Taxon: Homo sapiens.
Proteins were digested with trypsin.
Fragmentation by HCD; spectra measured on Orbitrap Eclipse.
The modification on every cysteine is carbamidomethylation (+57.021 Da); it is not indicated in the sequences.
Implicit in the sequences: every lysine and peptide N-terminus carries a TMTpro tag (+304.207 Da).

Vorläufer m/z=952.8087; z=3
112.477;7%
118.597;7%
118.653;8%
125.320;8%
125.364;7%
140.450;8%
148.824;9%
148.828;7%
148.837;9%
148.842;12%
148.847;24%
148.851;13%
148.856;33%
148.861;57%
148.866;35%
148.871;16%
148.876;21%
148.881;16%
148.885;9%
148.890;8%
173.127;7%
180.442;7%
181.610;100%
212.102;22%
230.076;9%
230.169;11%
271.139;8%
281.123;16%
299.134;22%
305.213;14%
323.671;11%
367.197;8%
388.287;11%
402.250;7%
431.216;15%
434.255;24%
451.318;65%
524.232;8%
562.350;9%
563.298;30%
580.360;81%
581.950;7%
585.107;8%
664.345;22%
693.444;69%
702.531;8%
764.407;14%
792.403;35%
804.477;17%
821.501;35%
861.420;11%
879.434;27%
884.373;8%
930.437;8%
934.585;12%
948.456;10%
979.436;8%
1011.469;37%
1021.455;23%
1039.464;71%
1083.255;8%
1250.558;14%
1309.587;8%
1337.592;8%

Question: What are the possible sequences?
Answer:
1. EETQSCPNSLEDNNLQLEK: 99%

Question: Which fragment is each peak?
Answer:
ion	m/z
int. PN	212.102
int. DN	230.076
int. PNS-H2O	281.123
int. PNS	299.134
whole tag	305.213
y4-H2O++	402.250
b1+	434.255
y1+	451.318
y2-H2O+	562.350
b2+	563.298
y2+	580.360
b3+	664.345
y3+	693.444
a4+	764.407
b4+	792.403
y4-NH3+	804.477
y4+	821.501
b5-H2O+	861.420
b5+	879.434
y5+	934.585
a6+	1011.469
b6-H2O+	1021.455
b6+	1039.464
b8+	1250.558
b9+	1337.592

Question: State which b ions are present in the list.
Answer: b1, b2, b3, b4, b5, b6, b8 and b9.